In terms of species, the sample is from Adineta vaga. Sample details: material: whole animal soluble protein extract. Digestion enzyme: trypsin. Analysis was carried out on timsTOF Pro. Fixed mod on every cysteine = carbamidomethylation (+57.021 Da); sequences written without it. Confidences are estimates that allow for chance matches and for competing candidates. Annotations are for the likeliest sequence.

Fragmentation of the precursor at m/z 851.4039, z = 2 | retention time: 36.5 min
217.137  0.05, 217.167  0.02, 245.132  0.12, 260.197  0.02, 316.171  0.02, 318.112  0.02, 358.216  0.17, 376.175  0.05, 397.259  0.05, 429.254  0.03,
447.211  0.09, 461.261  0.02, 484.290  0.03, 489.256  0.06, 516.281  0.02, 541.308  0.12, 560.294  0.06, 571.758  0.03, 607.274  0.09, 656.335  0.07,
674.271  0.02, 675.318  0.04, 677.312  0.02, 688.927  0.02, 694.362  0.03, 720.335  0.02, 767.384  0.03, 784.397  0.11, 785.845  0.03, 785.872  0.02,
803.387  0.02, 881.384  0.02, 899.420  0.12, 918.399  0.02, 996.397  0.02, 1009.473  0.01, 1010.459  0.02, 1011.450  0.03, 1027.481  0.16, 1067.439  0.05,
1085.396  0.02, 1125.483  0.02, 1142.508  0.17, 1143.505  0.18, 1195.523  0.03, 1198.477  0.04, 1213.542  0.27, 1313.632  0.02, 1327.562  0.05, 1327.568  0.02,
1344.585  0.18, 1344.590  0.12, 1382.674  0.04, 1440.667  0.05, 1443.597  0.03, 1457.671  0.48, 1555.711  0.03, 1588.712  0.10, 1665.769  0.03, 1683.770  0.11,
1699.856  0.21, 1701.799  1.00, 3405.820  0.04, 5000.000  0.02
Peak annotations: y2 (260.197), y3 (397.259), y4 (484.290), y5 (541.308), y6 (656.335), y7 (784.397), y8 (899.420), y9 (1027.481), y10 (1142.508), y10(2+) (571.758), y11 (1213.542), y11(2+) (607.274), y12 (1344.585), y13 (1457.671), y14 (1588.712), b2 (245.132), b3 (358.216), b4 (489.256), b5 (560.294), b6 (675.318), b7 (803.387), b8 (918.399), y9-18 (1009.473), y9-17 (1010.459), y10-17 (1125.483), y11-18 (1195.523), y12-17 (1327.562), y13-18(2+) (720.335), y14-18(2+) (785.845), a2 (217.137), a4 (461.261), p (1701.799), IMA internal (316.171), MAD internal (318.112), MIM internal (376.175), MIMA internal (447.211), y10 13C (1143.505)
Likeliest peptide: LMIMADQDQDGSHIK
Confidence: 0.99
Modifications: none | Molecular formula: C70H116N20O25S2 | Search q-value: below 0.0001 | Order not shown by the fragments: I14-K15